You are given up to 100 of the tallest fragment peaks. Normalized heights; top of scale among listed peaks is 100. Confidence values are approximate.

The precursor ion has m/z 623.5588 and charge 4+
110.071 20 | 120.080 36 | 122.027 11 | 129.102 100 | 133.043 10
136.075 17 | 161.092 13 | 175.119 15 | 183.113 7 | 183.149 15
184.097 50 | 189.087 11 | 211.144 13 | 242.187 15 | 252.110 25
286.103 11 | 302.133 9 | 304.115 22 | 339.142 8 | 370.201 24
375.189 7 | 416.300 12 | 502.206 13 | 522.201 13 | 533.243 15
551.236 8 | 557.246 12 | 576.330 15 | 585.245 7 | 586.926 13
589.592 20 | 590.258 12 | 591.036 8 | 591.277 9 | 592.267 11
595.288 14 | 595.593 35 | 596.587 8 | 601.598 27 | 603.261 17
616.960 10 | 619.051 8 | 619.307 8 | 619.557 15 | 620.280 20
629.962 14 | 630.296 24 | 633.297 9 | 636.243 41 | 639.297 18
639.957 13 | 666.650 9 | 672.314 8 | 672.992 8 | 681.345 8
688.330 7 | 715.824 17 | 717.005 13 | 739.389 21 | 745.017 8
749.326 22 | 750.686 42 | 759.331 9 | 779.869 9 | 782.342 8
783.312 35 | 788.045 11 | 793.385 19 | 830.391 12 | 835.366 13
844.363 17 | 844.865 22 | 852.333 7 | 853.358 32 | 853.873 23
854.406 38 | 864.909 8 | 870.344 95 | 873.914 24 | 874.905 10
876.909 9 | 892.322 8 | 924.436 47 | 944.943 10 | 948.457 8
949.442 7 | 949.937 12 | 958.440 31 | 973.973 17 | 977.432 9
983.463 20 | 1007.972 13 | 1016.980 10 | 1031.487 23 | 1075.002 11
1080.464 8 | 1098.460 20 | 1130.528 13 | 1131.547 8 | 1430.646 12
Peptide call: IKTSDVTSTKGNEFEDYC(+57.02)LKR (prob. 99%)
Chemical formula: C106H171N29O38S
Monoisotopic mass: 2490.2061 Da
Error: +0.0 ppm
Share of listed intensity explained: 40%
Protein: Probable ATP-dependent RNA helicase DDX6 (DDX6, P26196)
Taxon: Homo sapiens
Precursor neutral mass: 2490.206 Da
Order not fixed by the main ion series: G11-N12, L19-K20
Fragment annotation: y1 at 175.119; y3 at 416.300; y4 at 576.330; y5 at 739.389; y5++ at 370.201; y6 at 854.406; y7 at 983.463; y8 at 1130.528; y9++ at 630.296; y11 at 1430.646; y11++ at 715.824; y12++ at 779.869; y13++ at 830.391; y14++ at 873.914; y15++ at 924.436; y16++ at 973.973; y17++ at 1031.487; y18++ at 1075.002; y18+++ at 717.005; y19+++ at 750.686; y20+++ at 793.385; y20++++ at 595.288; b2 at 242.187; b13++ at 681.345; b16++ at 876.909; b17++ at 958.440; b17+++ at 639.297; y8-NH3++ at 557.246; y14-H2O++ at 864.909; b17-H2O++ at 949.442; b17-NH3++ at 949.937; precursor-H2O++++ at 619.051; precursor-NH3++++ at 619.307; internal TSD-H2O at 286.103; internal SDV at 302.133; internal TSD at 304.115; imm F at 120.080; imm C(cam) at 133.043; imm Y at 136.075; precursor-NH3++++ M+1 at 619.557

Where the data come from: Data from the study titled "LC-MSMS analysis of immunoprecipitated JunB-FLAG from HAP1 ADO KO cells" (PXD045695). The sample material stems from Homo sapiens. Sample details: strain: HAP1; material: cells; genotype: ADO knockout, transfected with JUNB-FLAG plasmid; health: chronic myelogenous leukemia derived cell line; treatment: non-targeting control siRNA; dose: 25 nM siRNA; medium: IMDM; extract: JUNB-FLAG immunoprecipitation (Flag-Trap), Arg-C digest. MS2 spectra: HCD, acquired on Orbitrap Eclipse.